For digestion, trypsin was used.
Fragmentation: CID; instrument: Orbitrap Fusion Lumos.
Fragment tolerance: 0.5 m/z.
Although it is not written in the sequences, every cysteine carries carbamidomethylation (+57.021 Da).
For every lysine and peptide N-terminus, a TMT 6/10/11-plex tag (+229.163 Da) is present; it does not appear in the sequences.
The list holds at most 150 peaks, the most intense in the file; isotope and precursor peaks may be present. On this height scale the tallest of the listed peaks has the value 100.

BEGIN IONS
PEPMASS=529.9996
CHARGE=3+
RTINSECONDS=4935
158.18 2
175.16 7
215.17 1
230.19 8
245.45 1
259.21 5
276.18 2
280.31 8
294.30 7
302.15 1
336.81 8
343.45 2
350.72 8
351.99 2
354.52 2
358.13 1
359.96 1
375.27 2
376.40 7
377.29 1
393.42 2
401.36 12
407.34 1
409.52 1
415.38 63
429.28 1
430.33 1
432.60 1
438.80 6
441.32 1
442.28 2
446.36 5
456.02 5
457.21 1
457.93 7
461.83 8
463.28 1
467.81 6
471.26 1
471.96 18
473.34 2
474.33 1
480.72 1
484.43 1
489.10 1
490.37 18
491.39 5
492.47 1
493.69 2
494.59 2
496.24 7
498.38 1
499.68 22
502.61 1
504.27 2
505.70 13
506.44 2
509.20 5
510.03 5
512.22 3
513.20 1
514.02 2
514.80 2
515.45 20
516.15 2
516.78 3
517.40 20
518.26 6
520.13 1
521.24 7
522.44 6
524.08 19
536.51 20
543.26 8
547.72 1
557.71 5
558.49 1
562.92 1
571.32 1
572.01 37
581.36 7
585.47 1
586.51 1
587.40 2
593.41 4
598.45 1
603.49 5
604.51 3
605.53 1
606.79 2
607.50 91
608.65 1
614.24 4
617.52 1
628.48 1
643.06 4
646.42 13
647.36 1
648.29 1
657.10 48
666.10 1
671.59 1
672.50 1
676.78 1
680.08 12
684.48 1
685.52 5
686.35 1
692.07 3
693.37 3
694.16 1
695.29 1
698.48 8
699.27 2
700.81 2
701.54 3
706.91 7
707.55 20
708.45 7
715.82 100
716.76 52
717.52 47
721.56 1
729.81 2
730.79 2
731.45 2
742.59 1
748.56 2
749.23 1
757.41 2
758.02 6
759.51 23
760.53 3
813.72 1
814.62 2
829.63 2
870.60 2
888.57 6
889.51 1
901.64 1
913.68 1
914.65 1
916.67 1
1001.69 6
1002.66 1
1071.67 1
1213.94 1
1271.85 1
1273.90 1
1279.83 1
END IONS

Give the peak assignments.
175.16 [y1]; 375.27 [y3]; 446.36 [y4]; 517.40 [y5]; 646.42 [y6]; 759.51 [y7]; 888.57 [y8]; 1001.69 [y9]; 587.40 [b1]; 350.72 [b2++]; 415.38 [b3++]; 471.96 [b4++]; 536.51 [b5++]; 572.01 [b6++]; 607.50 [b7++]; 657.10 [b8++]; 707.55 [b9++]; 698.48 [b9-H2O++]; 524.08 [p-H2O+++]; 518.26 [y5 isotope]; 647.36 [y6 isotope]; 760.53 [y7 isotope]; 889.51 [y8 isotope]; 1002.66 [y9 isotope]

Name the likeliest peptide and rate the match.
KLELEAAVTR
Match confidence: secure, 99%

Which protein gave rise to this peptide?
HAUS augmin-like complex subunit 5 (HAUS5, O94927), residues 77 to 86.

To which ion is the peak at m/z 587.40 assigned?
m/z 587.40 is labelled b1, which refers to the first residue (K), charge 1+.

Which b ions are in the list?
b1, b2, b3, b4, b5, b6, b7, b8 and b9.